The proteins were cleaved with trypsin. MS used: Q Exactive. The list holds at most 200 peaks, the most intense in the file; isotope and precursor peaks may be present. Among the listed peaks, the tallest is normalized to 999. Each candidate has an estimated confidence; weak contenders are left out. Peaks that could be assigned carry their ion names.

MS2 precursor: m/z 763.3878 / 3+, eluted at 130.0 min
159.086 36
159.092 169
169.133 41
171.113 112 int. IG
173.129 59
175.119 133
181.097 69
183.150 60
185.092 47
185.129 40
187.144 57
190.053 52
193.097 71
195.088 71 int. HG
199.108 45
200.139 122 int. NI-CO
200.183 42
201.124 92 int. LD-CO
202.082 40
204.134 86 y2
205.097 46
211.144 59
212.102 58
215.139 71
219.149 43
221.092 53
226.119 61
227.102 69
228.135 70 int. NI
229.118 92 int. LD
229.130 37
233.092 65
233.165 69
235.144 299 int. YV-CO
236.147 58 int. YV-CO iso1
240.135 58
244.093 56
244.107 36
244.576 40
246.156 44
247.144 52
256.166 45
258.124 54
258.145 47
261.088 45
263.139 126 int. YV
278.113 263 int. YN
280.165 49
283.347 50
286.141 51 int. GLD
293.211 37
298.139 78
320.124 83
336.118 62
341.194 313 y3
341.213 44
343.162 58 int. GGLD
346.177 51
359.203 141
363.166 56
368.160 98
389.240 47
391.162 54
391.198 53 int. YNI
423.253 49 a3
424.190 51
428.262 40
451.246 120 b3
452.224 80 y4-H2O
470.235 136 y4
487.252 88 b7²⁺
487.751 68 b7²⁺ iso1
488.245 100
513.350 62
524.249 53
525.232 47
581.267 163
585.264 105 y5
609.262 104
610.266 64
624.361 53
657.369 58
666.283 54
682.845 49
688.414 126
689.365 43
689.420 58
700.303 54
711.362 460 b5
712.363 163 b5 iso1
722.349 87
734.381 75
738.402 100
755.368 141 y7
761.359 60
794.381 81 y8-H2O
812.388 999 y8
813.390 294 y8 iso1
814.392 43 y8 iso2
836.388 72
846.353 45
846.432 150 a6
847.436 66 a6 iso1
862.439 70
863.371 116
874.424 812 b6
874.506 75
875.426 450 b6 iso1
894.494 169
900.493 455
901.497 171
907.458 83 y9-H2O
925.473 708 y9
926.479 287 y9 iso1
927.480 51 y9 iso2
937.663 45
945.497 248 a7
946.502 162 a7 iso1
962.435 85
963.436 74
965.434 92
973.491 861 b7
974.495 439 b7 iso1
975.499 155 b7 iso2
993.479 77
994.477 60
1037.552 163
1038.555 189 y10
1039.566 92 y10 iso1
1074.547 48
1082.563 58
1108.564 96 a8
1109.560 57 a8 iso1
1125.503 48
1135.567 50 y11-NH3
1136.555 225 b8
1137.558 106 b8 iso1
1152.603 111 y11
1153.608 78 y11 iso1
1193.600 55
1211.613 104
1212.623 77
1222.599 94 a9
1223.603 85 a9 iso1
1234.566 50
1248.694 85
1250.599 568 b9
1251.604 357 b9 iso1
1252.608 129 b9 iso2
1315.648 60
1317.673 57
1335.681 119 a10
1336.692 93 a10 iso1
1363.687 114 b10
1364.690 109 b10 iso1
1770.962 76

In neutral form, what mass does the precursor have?
2287.142 Da, the result of (m/z minus 1.00728) times 3.

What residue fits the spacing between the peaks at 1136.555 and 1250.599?
Gap 114.044: asparagine (N), residue mass 114.043.

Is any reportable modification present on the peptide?
Nope.

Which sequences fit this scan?
* RFFPYYVYNIIGGLDEHGK, probability 0.99

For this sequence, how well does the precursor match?
We calculate m/z 763.3881, so the error is -0.4 ppm.

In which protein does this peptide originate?
Proteasome subunit beta (psmb1, A0A8C4E9X1), residues 125 to 143; it is shared, with other genes numbering 1.

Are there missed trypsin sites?
Missed after R1; count 1.

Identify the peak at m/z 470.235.
The signal at m/z 470.235 is annotated y4: the last 4 residues (EHGK), charge 1+.